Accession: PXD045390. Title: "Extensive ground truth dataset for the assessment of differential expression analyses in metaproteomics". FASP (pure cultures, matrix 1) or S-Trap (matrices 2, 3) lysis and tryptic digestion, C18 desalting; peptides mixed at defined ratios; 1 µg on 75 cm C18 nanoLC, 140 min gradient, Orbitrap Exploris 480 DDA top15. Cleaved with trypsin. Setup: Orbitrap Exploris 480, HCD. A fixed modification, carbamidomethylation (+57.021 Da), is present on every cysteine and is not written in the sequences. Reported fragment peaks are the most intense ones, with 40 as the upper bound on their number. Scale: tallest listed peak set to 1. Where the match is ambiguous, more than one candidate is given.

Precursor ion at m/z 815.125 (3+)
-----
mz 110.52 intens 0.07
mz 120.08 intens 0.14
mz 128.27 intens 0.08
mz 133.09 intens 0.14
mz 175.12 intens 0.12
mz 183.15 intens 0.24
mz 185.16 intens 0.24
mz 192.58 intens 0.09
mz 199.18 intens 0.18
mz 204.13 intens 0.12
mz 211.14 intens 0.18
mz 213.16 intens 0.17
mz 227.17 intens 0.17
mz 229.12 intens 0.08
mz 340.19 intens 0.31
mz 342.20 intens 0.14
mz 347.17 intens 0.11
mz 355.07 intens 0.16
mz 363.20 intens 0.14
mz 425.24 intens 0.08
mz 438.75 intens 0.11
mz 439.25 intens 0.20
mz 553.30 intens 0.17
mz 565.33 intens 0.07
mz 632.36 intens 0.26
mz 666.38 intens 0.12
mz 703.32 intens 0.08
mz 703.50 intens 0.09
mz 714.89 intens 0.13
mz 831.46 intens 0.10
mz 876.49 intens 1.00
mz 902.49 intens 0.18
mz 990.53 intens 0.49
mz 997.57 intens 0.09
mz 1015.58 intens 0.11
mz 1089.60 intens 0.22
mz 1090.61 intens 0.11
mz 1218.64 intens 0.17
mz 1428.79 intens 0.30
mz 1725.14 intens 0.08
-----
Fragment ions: y(1) +R (175.12), y(3) +ST (363.20), y(6) +GLV (632.36), y(8) +PF (876.49), y(8)²⁺ (438.75), y(9) +N (990.53), y(10) +V (1089.60), y(11) +E (1218.64), y(12)²⁺ +I (666.38), y(13) +P (1428.79), y(13)²⁺ (714.89), b(2) +LV (213.16), b(3) +E (342.20), b(8) (831.46), b(9) +A (902.49), b(10) +L (1015.58), b(4)-H2O (425.24), b(10)-H2O (997.57), a(2) (185.16), int. LP-CO (183.15), int. LP (211.14), int. PIE (340.19), int. GAFA (347.17), int. PIEV (439.25), int. PIEVN (553.30), Imm-F (120.08)
Interpretation: LVETLGAFALPIEVNPFGLVSTR
P(correct): 0.99
Other contenders: none close
Mods: none | Chemical formula: C114H183N27O32 | Calculated monoisotopic mass: 2442.3522 Da | Share of listed intensity explained: 78% | Cleavages seen: 13 of 22 | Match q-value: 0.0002 | Observed mass: 2442.353 Da